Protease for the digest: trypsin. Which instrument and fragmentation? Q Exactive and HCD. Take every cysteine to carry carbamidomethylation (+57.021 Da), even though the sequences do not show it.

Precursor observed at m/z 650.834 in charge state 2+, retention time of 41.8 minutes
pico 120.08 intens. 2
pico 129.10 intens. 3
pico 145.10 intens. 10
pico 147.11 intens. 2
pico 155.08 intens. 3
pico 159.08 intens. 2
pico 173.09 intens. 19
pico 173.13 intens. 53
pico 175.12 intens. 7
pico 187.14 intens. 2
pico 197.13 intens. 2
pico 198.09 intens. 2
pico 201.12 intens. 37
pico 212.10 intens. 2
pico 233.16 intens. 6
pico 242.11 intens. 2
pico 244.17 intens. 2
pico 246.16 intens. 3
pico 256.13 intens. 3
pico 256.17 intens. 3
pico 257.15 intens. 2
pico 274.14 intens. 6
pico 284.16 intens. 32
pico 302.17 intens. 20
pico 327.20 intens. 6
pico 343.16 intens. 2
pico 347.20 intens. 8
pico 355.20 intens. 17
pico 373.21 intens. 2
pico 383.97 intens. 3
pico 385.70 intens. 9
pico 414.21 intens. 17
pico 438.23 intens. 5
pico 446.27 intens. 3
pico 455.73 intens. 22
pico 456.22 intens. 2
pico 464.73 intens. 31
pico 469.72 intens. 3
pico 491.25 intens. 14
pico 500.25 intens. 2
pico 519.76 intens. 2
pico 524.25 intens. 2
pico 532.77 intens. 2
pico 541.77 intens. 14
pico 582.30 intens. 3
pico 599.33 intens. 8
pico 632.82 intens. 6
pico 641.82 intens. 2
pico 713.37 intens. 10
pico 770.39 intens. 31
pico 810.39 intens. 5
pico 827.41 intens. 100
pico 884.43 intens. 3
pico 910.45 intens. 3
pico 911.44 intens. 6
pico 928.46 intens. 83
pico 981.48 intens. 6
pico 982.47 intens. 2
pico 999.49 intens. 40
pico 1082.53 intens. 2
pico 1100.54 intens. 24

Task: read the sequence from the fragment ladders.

The precursor is at m/z 650.834, its charge is 2+, and its neutral mass is 1299.653 Da.

y ladder from the C-terminus, baseline water + proton = 19.018:
y1 175.12: +156.10 = R
y2 246.16: +71.04 = A
y3 347.20: +101.04 = T
y4 446.27: +99.07 = V
y5 599.33: +153.06 = H(+15.99)
y6 713.37: +114.04 = N
y7 770.39: +57.02 = G
y8 827.41: +57.02 = G
y9 928.46: +101.05 = T
y10 999.49: +71.03 = A
y11 1100.54: +101.05 = T
How far from the last y ion to MH+? 200.12 = maybe L/I + S, or T + V; order not shown

Beginning at a proton (1.007), read the b ions from the N-terminus:
b2 201.12: +200.11 = maybe L/I + S, or T + V; order not shown
b3 302.17: +101.05 = T
b4 373.21: +71.04 = A

Result: (200.11 Da)TATGGNH[Oxidation]VTAR, incomplete where a mass is shown.

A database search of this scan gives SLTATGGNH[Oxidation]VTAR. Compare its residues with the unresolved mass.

- SL: calculated 200.116, observed 200.11
The whole peptide comes to 1299.653 Da, against 1299.653 measured.

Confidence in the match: highly likely, 90%
Labelled peaks:
y1 175.12
y2 246.16
y3 347.20
y4 446.27
y5 599.33
y6 713.37
y7 770.39
y7^2+ 385.70
y8 827.41
y8^2+ 414.21
y9 928.46
y9^2+ 464.73
y10 999.49
y10^2+ 500.25
y11 1100.54
b2 201.12
b3 302.17
b4 373.21
y5-NH3 582.30
y8-NH3 810.39
y9-H2O 910.45
y9-NH3 911.44
y9-H2O^2+ 455.73
y9-NH3^2+ 456.22
y10-H2O 981.48
y10-NH3 982.47
y10-H2O^2+ 491.25
y11-H2O 1082.53
y11-H2O^2+ 541.77
b3-H2O 284.16
b4-H2O 355.20
a2 173.13
parent-H2O^2+ 641.82
int TA-CO 145.10
int TA-H2O 155.08
int TG 159.08
int TA 173.09
int TAT-H2O 256.13
int TAT 274.14